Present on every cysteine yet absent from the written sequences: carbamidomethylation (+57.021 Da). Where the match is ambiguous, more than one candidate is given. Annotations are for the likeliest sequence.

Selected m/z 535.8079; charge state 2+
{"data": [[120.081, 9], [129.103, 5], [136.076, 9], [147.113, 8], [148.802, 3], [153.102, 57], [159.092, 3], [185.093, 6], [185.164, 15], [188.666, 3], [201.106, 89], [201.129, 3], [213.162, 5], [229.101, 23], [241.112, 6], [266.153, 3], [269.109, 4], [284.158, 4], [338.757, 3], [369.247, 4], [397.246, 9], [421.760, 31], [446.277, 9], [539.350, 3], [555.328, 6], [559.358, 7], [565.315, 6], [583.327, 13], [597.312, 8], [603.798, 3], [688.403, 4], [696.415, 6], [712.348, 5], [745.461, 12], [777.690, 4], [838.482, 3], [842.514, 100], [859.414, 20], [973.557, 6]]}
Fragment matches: 842.514 -> y7 | 201.106 -> a2 | 421.760 -> y7^2 | 229.101 -> b2 | 185.164 -> VL-28 internal | 583.327 -> PSVLW internal | 745.461 -> y6 | 446.277 -> y3 | 397.246 -> PSVL internal | 147.113 -> y1 | 559.358 -> y4 | 973.557 -> y8 | 185.093 -> PS internal | 213.162 -> VL internal | 129.103 -> y1-18 | 284.158 -> PSV internal | 266.153 -> PSV-18 internal | 159.092 -> Imm-W
Top hit: PMPSVLWLK [very strong]
Calculated mass: 1069.5994 Da; Mass error: +1.7 ppm; Explained intensity: 67%; Cleavages seen: 6 of 8; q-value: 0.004; Organism: Mus musculus; Precursor neutral mass: 1069.601 Da; Specificity: one end was not made by the enzyme

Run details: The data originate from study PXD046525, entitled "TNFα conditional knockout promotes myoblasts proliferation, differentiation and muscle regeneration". Sample: Mus musculus. Enzyme: trypsin. Spectra were acquired by HCD fragmentation; the instrument was Orbitrap Exploris 480.